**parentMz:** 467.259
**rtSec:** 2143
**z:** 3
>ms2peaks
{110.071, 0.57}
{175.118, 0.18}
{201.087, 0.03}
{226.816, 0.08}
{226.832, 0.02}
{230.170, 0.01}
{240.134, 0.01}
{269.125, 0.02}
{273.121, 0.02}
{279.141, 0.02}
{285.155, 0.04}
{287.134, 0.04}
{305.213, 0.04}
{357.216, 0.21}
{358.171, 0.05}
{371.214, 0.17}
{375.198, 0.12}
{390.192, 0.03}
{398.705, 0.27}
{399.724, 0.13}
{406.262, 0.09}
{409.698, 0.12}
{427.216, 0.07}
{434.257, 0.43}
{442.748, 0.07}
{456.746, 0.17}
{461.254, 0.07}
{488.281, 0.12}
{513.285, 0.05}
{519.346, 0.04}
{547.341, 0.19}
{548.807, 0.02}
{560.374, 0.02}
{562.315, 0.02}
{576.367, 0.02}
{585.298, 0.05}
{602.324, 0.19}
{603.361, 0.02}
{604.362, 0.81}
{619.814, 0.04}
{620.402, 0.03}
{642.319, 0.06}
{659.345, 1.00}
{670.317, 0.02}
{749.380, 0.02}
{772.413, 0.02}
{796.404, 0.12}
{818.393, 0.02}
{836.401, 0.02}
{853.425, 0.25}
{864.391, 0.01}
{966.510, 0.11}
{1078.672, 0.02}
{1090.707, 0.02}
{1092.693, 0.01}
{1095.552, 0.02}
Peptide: (tmtpro)-EIGHGNLAER (99%)
Chemical formula: C53[13C]7H99N17[15N]2O19
Theoretical neutral mass: 1398.7540 Da
Share of listed intensity explained: 86%
Source protein: Polyribonucleotide nucleotidyltransferase (pnp, Q6MMS2)
Species: Bdellovibrio bacteriovorus
Observed mass: 1398.755 Da
Order not fixed by the main ion series: none
Peak assignments: 110.071 is H immonium, 175.118 is y1, 201.087 is int AE, 285.155 is int GNL, 287.134 is y2-NH3, 305.213 is tag ion, 358.171 is y3-NH3, 371.214 is b4 2+, 375.198 is y3, 390.192 is y7-NH3 2+, 398.705 is y7 2+, 399.724 is b5 2+, 406.262 is a1, 427.216 is y8 2+, 434.257 is b1, 456.746 is b6 2+, 461.254 is p-H2O 3+, 488.281 is y4, 513.285 is b7 2+, 519.346 is a2, 547.341 is b2, 548.807 is b8 2+, 576.367 is a3, 585.298 is y5-NH3, 602.324 is y5, 604.362 is b3, 642.319 is y6-NH3, 659.345 is y6, 796.404 is y7, 836.401 is y8-NH3, 853.425 is y8, 966.510 is y9

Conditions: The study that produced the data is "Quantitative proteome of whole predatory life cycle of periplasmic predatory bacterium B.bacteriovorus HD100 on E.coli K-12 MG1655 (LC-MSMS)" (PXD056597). Biological source: Bdellovibrio bacteriovorus HD100. Conditions of this sample: strain: HD100 and K-12 MG1655; material: cell pellet; genotype: wild type; medium: Ca/HEPES buffer. Protein digestion was performed with trypsin. Instrument used: Orbitrap Fusion Lumos.